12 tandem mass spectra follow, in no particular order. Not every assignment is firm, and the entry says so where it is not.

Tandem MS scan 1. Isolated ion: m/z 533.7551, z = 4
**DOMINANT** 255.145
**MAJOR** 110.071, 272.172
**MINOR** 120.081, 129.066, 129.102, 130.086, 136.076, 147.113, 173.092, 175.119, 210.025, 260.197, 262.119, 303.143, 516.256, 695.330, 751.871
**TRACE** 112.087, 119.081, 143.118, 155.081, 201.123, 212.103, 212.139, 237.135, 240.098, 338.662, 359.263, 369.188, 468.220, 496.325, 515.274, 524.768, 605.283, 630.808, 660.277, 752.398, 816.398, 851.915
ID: EATQAEIEADRS(+27.99)YQHSLR
ID confidence: speculative, 20%
Other contenders: EATQAEIEADRSYQHS(+27.99)LR - speculative, 20%
Too few site-determining ions to place the modification firmly.
Assigned peaks (best match): 110.07 Imm-H, 175.12 y1, 695.33 y11^2+, 136.08 Imm-Y, 751.87 y12^2+, 173.09 a2, 630.81 y10^2+, 851.92 y14^2+, 112.09 Imm-R-NH3, 816.40 y13^2+

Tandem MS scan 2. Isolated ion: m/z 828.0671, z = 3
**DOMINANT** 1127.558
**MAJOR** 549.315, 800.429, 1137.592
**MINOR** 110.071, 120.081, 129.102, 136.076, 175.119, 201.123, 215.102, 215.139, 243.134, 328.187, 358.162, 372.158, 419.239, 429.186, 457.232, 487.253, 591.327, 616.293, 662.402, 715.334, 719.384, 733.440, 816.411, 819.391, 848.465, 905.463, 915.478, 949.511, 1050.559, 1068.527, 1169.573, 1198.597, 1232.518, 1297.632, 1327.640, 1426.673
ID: ELM(+15.99)GPW(+15.99)NKDEISTTDAIFVQR
ID confidence: tentative, 55%
Other contenders: ELM(+15.99)GP(+15.99)WNKDEISTTDAIFVQR - speculative, 20%
Too few site-determining ions to place the modification firmly.
Assigned peaks (best match): 1137.59 y10, 549.32 y4, 848.47 y7, 733.44 y6, 949.51 y8, 175.12 y1, 662.40 y5, 243.13 b2, 372.16 b3-H2O, 215.14 a2, 1050.56 y9, 120.08 Imm-F, 358.16 internal DEI, 1232.52 b10

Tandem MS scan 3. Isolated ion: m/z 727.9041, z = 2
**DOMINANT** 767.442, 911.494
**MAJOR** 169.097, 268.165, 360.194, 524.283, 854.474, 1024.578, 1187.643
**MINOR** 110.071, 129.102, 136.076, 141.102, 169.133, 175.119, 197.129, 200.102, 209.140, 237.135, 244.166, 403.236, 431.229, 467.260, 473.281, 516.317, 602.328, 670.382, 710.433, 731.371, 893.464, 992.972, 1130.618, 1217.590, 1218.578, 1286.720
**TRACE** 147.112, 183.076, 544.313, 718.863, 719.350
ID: APVYLGSPPSGK(+57.02)PK
ID confidence: fair, 65%
Assigned peaks: 767.44 y7, 911.49 y9, 524.28 internal PPSGK(+57.02), 169.10 b2, 1024.58 y10, 854.47 y8, 360.19 internal PVY, 268.17 b3, 1187.64 y11, 431.23 b4, 244.17 y2, 141.10 a2, 197.13 internal PV, 403.24 a4, 169.13 internal PV-CO, 129.10 y1-H2O, 670.38 y6, 516.32 a5, 136.08 Imm-Y, 1286.72 y12, 544.31 b5, 147.11 y1

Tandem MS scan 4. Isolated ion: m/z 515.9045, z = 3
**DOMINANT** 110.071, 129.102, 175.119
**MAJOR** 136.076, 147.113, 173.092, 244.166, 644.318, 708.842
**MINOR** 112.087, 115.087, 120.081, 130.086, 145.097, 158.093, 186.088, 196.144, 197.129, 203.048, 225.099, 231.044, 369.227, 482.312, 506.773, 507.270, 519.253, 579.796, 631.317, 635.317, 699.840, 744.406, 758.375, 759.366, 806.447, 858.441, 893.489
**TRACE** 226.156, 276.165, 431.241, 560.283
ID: M(+15.99)E(-18.01)EEERLAEQQR
ID confidence: fair, 65%
Other contenders: M(+15.99)EE(-18.01)EERLAEQQR - speculative, 20%
Too few site-determining ions to place the modification firmly.
Assigned peaks (best match): 175.12 y1, 644.32 y10^2+, 158.09 y1-NH3, 579.80 y9^2+, 631.32 y5, 112.09 Imm-R-NH3, 635.32 y10-H2O^2+, 744.41 y6, 699.84 y11^2+, 431.24 y3, 560.28 y4

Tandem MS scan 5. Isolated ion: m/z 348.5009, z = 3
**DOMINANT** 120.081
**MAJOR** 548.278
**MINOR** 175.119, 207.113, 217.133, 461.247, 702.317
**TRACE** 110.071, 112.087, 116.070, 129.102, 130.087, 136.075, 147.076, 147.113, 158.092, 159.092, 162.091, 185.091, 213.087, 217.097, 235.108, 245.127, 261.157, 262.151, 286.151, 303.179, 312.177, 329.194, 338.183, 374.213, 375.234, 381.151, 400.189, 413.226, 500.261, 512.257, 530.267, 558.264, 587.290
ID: PFPDSSTHR
ID confidence: firm, 99%
Assigned peaks: 120.08 Imm-F, 175.12 y1, 207.11 y3^2+, 217.13 a2, 702.32 y6, 110.07 Imm-H, 587.29 y5, 185.09 internal PD-CO, 158.09 y1-NH3, 213.09 internal PD, 312.18 y2, 400.19 y7^2+, 245.13 b2, 413.23 y3, 500.26 y4, 112.09 Imm-R-NH3

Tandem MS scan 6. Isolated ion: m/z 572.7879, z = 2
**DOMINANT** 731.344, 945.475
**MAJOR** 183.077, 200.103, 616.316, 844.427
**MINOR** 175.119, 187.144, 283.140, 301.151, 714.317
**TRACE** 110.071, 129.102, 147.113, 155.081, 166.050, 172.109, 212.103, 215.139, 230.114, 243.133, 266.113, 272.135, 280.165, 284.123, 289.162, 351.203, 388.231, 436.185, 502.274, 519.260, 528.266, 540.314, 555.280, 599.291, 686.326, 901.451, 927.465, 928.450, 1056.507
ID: AQTLN(+0.98)NNVNR
ID confidence: firm, 99%
Assigned peaks: 731.34 y6, 945.48 y8, 200.10 b2, 616.32 y5, 844.43 y7, 183.08 b2-NH3, 175.12 y1, 283.14 b3-H2O, 301.15 b3, 187.14 internal TL-CO, 714.32 y6-NH3, 230.11 internal QT, 289.16 y2, 502.27 y4, 1056.51 y9-NH3, 928.45 y8-NH3, 284.12 b3-NH3, 927.47 y8-H2O, 528.27 y9-H2O^2+, 215.14 internal TL, 599.29 y5-NH3, 172.11 a2, 212.10 internal QT-H2O, 272.14 y2-NH3, 388.23 y3

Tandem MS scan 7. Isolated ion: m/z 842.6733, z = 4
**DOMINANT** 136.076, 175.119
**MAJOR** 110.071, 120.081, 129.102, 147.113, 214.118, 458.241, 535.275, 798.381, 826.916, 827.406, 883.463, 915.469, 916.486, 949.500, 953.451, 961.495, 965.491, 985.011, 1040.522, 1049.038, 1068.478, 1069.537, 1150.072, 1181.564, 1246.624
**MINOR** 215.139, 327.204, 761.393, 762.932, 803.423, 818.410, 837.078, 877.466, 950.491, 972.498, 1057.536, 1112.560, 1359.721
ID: unknown

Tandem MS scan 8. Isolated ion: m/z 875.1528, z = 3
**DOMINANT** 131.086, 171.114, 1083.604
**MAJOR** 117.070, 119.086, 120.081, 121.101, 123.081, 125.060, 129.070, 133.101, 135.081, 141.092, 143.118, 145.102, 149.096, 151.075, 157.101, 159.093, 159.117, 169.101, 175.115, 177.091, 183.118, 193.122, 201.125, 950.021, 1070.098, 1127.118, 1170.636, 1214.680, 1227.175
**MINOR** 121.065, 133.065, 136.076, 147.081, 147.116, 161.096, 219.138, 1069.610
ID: AVLSSPAVTEQEVAQVAS(+27.99)AILSLRR
ID confidence: speculative, 15%
Other contenders: AVLSSPAVTEQEVAQVASAILS(+27.99)LRR - speculative, 15%
Too few site-determining ions to place the modification firmly.
Assigned peaks (best match): 1083.60 y20^2+, 171.11 b2, 1170.64 y22^2+, 143.12 a2, 950.02 y17^2+, 1227.18 y23^2+, 1127.12 y21^2+

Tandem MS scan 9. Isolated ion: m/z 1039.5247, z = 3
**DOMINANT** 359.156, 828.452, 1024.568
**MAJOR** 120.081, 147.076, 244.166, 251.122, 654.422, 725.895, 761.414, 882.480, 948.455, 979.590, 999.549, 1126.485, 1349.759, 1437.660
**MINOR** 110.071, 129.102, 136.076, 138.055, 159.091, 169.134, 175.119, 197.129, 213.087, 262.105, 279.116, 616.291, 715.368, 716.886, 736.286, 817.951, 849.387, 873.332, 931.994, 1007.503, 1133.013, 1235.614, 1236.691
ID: NIHVNHIPVPVTEALEVQGPVSLN(-17.03)GC(+57.02)PDQ
ID confidence: speculative, 35%
Assigned peaks: 359.16 y3, 828.45 b7, 1024.57 b9, 761.41 b14^2+, 147.08 y1, 882.48 b16^2+, 725.90 b13^2+, 1126.49 y11, 213.09 internal PD, 110.07 Imm-H, 715.37 b6, 169.13 internal PV-CO, 873.33 y8, 262.11 y2, 197.13 internal PV, 817.95 b15^2+, 716.89 b13-H2O^2+, 931.99 b17^2+

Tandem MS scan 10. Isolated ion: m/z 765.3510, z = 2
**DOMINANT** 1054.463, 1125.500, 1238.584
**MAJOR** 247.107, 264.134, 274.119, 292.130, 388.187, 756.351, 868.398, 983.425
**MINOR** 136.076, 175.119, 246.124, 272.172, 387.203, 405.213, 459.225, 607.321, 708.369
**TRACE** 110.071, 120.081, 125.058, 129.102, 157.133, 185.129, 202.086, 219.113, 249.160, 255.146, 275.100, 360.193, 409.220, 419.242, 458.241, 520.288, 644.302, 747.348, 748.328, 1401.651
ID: QYLAADC(+57.02)TSTFPR
ID confidence: good, 90%
Assigned peaks: 1125.50 y10, 1054.46 y9, 1238.58 y11, 983.43 y8, 264.13 a2, 868.40 y7, 388.19 b3-NH3, 756.35 precursor-H2O^2+, 274.12 b2-H2O, 292.13 b2, 405.21 b3, 136.08 Imm-Y, 272.17 y2, 708.37 y6, 607.32 y5, 175.12 y1, 387.20 b3-H2O, 459.23 b4-NH3, 120.08 Imm-F, 458.24 b4-H2O, 255.15 y2-NH3, 419.24 y3, 1401.65 y12, 185.13 internal LA, 275.10 b2-NH3, 520.29 y4, 644.30 b6-H2O, 157.13 internal LA-CO

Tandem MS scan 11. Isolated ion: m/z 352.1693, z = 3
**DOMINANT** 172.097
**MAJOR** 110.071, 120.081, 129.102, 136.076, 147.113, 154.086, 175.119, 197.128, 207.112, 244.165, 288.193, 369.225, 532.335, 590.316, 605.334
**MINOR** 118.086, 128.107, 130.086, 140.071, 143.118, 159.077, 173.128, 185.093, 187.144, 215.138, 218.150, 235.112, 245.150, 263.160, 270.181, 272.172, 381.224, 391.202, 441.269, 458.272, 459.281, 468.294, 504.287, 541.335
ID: GEPGETGPPGR picked at isotope +1
ID confidence: speculative, 30%
Assigned peaks: 175.12 y1, 159.08 a2

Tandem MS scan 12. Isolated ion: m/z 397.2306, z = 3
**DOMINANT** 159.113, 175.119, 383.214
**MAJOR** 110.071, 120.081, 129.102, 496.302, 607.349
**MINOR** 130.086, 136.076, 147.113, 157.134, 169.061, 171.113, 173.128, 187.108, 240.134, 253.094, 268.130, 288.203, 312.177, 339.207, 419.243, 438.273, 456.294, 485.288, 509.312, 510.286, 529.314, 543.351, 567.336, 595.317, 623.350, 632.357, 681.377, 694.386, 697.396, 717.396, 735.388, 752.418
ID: VVT(-18.01)GVANALAHR
ID confidence: fair, 80%
Assigned peaks: 383.21 y3, 175.12 y1, 110.07 Imm-H, 496.30 y4, 312.18 y2, 752.42 y7, 681.38 y6, 567.34 y5, 623.35 b7, 694.39 b8, 240.13 internal VT(-18.01)G, 171.11 internal VA, 438.27 b5, 735.39 y7-NH3, 509.31 b6, 339.21 b4

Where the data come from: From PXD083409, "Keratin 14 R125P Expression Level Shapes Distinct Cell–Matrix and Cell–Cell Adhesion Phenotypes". Derived from Homo sapiens. Conditions of this sample: material: integrin adhesion complexes from keratinocytes; time: 72 h culture; extract: DTBP-crosslinked integrin adhesion complex isolation, in-gel trypsin digestion. Protease used: trypsin. The mass spectrometer used for acquisition was Q Exactive HF.